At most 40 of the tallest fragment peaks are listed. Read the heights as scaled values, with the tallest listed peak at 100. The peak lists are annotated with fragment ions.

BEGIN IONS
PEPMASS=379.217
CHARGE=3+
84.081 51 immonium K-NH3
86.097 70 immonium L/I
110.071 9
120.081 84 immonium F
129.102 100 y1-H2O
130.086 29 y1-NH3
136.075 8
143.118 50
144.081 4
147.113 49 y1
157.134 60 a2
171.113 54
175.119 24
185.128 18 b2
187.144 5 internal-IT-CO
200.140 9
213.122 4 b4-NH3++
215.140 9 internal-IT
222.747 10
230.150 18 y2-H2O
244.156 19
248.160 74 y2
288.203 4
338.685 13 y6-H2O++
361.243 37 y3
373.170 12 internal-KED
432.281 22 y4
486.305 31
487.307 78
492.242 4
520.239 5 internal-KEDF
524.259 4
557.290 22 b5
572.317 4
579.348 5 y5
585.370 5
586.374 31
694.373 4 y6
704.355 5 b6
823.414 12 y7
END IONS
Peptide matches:
- ALKEDFAITK (0.99)
PTMs: none | Explained intensity: 67% | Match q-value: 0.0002

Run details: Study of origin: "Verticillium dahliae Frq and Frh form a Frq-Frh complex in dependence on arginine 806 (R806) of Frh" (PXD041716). The sample was obtained from Verticillium dahliae JR2. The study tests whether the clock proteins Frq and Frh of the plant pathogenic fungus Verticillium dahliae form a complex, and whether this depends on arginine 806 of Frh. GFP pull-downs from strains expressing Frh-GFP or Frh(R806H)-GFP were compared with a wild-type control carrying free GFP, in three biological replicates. Cleaved with trypsin. The peptides were measured on Q Exactive HF. Fragment peaks have been charge-reduced to 1+ wherever their charge could be determined.